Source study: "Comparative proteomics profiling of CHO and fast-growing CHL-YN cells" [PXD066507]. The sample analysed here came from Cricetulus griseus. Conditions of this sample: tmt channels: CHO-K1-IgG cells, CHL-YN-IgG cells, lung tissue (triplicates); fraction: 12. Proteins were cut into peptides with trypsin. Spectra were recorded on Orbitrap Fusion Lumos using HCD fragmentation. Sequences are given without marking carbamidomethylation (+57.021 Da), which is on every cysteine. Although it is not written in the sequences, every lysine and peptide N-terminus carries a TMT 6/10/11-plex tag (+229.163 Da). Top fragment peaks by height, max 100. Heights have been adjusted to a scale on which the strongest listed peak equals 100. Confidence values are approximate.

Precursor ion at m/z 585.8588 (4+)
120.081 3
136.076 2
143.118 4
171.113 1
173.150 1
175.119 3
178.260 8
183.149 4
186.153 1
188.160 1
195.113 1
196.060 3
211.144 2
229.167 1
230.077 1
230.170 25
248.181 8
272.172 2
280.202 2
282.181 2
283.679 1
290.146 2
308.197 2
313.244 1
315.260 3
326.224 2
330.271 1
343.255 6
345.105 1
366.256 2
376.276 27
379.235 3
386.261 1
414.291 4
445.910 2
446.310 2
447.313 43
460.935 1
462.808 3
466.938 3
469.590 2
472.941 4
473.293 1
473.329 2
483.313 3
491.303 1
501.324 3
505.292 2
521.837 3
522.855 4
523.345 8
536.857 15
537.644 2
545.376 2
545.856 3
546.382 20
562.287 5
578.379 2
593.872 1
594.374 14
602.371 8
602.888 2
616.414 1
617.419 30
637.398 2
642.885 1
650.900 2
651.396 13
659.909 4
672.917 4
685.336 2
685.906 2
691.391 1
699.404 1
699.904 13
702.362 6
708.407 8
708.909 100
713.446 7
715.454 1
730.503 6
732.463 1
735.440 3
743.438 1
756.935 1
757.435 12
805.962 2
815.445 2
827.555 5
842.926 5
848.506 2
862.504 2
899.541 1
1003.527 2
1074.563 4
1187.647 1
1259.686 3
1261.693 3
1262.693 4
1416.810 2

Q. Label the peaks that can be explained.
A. y1+ at 376.28 | y2+ at 447.31 | y3+ at 546.38 | y4+ at 617.42 | y5+ at 730.50 | y6+ at 827.56 | y7++ at 462.81 | b1+ at 343.26 | b2+ at 414.29 | b3+ at 501.32 | b4+ at 602.37 | b5+ at 715.45 | b6++ at 536.86 | b7++ at 594.37 | b8++ at 651.40 | b9+ at 1416.81 | b9++ at 708.91 | b10++ at 757.44 | b11++ at 805.96 | b12++ at 862.50 | b3-H2O+ at 483.31 | b8-NH3++ at 642.89 | b9-H2O++ at 699.90 | a1+ at 315.26 | a3+ at 473.33 | internal AV-CO at 143.12 | internal AV at 171.11 | internal PI-CO at 183.15 | internal PP at 195.11 | internal PI at 211.14 | internal DN at 230.08 | internal PIA at 282.18 | internal PPI at 308.20 | internal DND at 345.11 | internal PPIA at 379.24 | internal KD at 473.29 | internal KDND at 702.36 | whole tag at 230.17

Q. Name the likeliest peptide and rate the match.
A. IASTLKDNDPPIAVAK [0.99]

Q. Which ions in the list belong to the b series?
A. b1, b2, b3, b4, b5, b6, b7, b8, b9, b10, b11 and b12.

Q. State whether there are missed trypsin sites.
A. 1 in total, after K6.

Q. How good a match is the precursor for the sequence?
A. Calculated m/z: 585.8581; error: +1.2 ppm.